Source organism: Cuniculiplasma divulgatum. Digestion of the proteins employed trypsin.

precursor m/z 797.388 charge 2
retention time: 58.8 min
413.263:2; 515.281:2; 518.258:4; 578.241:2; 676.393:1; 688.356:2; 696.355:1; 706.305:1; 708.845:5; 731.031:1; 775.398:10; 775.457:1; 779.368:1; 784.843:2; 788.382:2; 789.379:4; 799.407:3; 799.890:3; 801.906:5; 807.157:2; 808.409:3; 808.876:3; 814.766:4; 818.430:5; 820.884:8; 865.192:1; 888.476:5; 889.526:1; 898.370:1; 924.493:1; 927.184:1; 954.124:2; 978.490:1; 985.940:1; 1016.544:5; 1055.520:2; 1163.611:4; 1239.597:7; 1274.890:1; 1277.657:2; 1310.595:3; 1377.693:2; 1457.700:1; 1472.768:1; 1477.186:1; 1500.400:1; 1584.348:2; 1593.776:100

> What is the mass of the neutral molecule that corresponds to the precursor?
From (m/z − 1.00728) × 2 we get 1592.761 Da.

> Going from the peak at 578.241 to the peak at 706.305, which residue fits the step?
Here the gap is 128.064, a match for glutamine (Q) with its residue mass of 128.059.

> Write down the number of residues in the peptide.
14 residues.

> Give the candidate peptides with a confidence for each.
AMNNFQISGIVEDR - confident

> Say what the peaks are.
518.258 = y(4), 578.241 = b(5), 688.356 = y(6), 696.355 = y(12)++, 706.305 = b(6), 775.398 = y(7), 788.382 = p-H2O++, 888.476 = y(8), 1016.544 = y(9), 1163.611 = y(10), 1277.657 = y(11), 1593.776 = p

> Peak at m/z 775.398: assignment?
The ion y(7) accounts for m/z 775.398: the last 7 residues (SGIVEDR), charge 1+.